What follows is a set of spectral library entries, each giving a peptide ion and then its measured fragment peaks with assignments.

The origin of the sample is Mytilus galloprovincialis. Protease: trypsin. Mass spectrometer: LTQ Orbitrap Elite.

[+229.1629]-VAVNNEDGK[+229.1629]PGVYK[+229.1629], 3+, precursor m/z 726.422
143.118=3
155.081=3
171.112=2
173.149=5
175.156=2
186.153=6
188.159=6
229.166=3
230.170=100 (cleaved tag)
253.241=84
253.253=74
254.150=3 (PGV internal)
255.248=94
255.260=87
259.261=58
259.274=67
301.243=22 (a1)
311.237=3
313.243=5
329.238=26 (b1)
351.310=3
372.280=4 (a2)
376.275=15 (y1)
400.275=28 (b2)
415.285=6
445.761=3
471.348=4 (a3)
499.343=12 (b3)
539.338=19 (y2)
613.385=8 (b4)
635.355=3
636.358=4
638.405=4 (y3)
695.428=9 (y4)
699.436=2
792.480=62 (y5)
805.967=2
828.475=2 (a6)
856.474=6 (b6)
971.496=10 (b7)
1003.057=2
1011.069=6
1012.560=2
1028.516=3 (b8)
1029.542=3
1045.545=10
1049.629=6
1051.638=5
1057.540=4
1199.638=2
1202.652=4
1206.746=13
1228.647=2
1229.649=7
1294.669=2
1357.778=5 (a9)
1385.774=5 (b9)
1450.827=4 (y9)
1694.875=2
1860.988=2
1867.003=3
2019.115=5
2022.133=8
2177.241=3 (precursor)
Est. probability: 99%

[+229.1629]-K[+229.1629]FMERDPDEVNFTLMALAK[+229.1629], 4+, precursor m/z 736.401
104.052=9 (immonium M)
110.070=18
120.080=65 (immonium F)
136.075=14
175.118=17
176.159=6
187.143=10
188.159=10
202.082=10
228.133=6
230.169=96 (cleaved tag)
248.180=13
251.246=65
253.252=61
255.247=63
257.253=100
257.265=78
259.260=95
261.267=100
271.102=10
313.257=7
359.210=6
376.273=79 (y1)
447.309=73 (y2)
472.293=7
523.341=10
560.393=59 (y3)
624.842=7 (b6-NH3(2+))
631.429=59 (y4)
633.856=7
723.452=12
739.389=9 (b8(2+))
739.896=18
762.468=28 (y5)
801.509=8
803.911=13 (b9(2+))
810.486=33
839.948=7
875.549=9 (y6)
896.976=17
910.967=13
997.636=7
1013.019=8
1026.522=7
1035.021=8
1037.619=7
1092.062=7
1312.795=12
1314.572=11
1315.600=7
1315.808=6
1316.800=9
1355.973=6
1370.428=7
1470.923=80
1590.795=20
1607.812=17
1705.882=14 (b10)
1756.520=7
1819.923=90 (b11)
1938.996=36 (a12)
1966.991=23 (b12)
1974.901=8
2050.030=42 (b13-H2O)
Est. probability: 99%

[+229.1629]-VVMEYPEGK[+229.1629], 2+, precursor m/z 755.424
173.150=4
176.160=6
186.153=4
188.160=7
203.122=4
230.170=100 (cleaved tag)
253.242=39
253.255=48
257.256=70
257.268=52
259.262=58
261.090=5 (ME internal)
261.269=67
301.244=34 (a1)
329.239=45 (b1)
376.276=8 (y1)
400.312=7 (a2)
428.307=33 (b2)
433.298=21 (y2)
559.348=29 (b3)
562.339=6 (y3)
659.393=73 (y4)
688.390=45 (b4)
822.454=19 (y5)
851.453=11 (b5)
Est. probability: 99%

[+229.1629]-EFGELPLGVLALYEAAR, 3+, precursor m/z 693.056
101.027=5
132.351=5
132.437=4
136.076=9 (immonium Y)
149.038=5
155.522=6
157.134=5 (LA-CO internal)
173.548=5
175.120=11 (y1)
182.522=4
183.150=8 (LP-CO internal)
185.129=9 (LA internal)
190.592=5
202.429=5
211.144=5 (LP internal)
211.548=5
218.468=5
221.665=4
226.328=5
230.171=5 (cleaved tag)
250.555=4
251.248=8
261.486=5
262.593=5
268.167=12 (PLG internal)
268.928=5
274.400=5
287.590=5
291.355=4
294.615=5
297.152=5
300.167=6 (y3-NH3)
317.194=11 (y3)
325.150=5
359.215=9 (b1)
446.236=6 (y4)
452.247=7
461.343=6
513.504=7
563.301=11 (b3)
601.425=5
606.755=6
609.301=13 (y5)
658.279=6
664.347=39
722.385=11 (y6)
725.338=7
776.619=6
777.433=8 (y15-H2O(2+))
793.422=29 (y7)
805.431=100 (b5)
817.015=7
906.500=11 (y8)
1035.330=12
1072.585=28 (b8)
1085.023=9
1149.596=8
1198.830=8
1352.415=11
1440.198=8
1445.193=8
1446.910=9
1509.384=8
1871.673=11
Est. probability: 99%